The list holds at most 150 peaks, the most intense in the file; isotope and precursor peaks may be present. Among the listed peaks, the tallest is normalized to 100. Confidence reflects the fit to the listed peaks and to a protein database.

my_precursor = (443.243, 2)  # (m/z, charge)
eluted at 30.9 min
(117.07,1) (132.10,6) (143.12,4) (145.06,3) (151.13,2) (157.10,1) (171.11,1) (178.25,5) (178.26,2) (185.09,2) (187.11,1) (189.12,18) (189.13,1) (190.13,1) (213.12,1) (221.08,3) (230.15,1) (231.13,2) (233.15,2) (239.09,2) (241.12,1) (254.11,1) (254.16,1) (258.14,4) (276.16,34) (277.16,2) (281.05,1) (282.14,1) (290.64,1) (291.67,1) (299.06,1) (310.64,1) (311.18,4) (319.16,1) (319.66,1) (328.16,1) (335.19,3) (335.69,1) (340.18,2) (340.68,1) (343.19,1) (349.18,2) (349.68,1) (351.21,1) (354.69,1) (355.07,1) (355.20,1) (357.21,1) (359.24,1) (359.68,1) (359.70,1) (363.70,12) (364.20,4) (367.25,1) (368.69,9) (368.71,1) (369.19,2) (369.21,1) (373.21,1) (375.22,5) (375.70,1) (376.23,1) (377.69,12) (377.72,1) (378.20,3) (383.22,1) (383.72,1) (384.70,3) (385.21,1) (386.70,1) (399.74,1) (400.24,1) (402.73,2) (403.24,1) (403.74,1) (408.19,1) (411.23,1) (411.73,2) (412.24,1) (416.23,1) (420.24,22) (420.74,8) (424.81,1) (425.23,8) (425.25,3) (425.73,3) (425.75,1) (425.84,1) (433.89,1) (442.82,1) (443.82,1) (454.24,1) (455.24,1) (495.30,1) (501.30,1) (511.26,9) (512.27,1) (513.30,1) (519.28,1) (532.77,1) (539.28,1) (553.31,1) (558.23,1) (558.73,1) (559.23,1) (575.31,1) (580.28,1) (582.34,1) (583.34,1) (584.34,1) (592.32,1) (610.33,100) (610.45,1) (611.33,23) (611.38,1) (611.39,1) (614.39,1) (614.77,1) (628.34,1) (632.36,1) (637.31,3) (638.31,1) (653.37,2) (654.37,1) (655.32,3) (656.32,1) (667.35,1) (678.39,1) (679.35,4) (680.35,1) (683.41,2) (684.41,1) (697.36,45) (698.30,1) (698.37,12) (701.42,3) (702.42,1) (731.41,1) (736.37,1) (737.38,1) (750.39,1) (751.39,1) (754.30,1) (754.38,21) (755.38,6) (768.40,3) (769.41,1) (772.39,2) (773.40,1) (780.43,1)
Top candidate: GPREAVSGL (confidence 0.99)
Chemical formula: C37H64N12O13
Intensity explained: 68%
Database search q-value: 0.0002
Protein: Transmembrane protein 39B (TMEM39B, Q9GZU3)
Species: Homo sapiens
Measured neutral mass: 884.471 Da
Residues whose order the peaks leave open: G1-P2, E4-A5
Peak assignments: 117.07 is int. SG-CO, 132.10 is y1, 145.06 is int. SG, 171.11 is y2-H2O, 187.11 is int. VS, 189.12 is y2, 190.13 is y2 13C, 254.16 is int. PR, 258.14 is y3-H2O, 276.16 is y3, 277.16 is y3 13C, 311.18 is b3, 340.18 is b7-H2O++, 340.68 is b7-H2O++ 13C, 349.18 is b7++, 349.68 is b7++ 13C, 357.21 is y4-H2O, 368.69 is b8-H2O++, 369.19 is b8-H2O++ 13C, 375.22 is y4, 376.23 is y4 13C, 377.69 is b8++, 378.20 is b8++ 13C, 454.24 is int. PREA, 511.26 is b5, 512.27 is b5 13C, 553.31 is int. PREAV, 575.31 is y6, 582.34 is a6, 583.34 is a6 13C, 592.32 is b6-H2O, 610.33 is b6, 611.33 is b6 13C, 679.35 is b7-H2O, 680.35 is b7-H2O 13C, 697.36 is b7, 698.37 is b7 13C, 731.41 is y7, 736.37 is b8-H2O, 754.38 is b8, 755.38 is b8 13C

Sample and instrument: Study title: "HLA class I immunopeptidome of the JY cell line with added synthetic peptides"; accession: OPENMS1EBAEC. Organism: Homo sapiens. Sample conditions: strain: JY cell line. Undigested sample; no protease applied. Which fragmentation method? CID.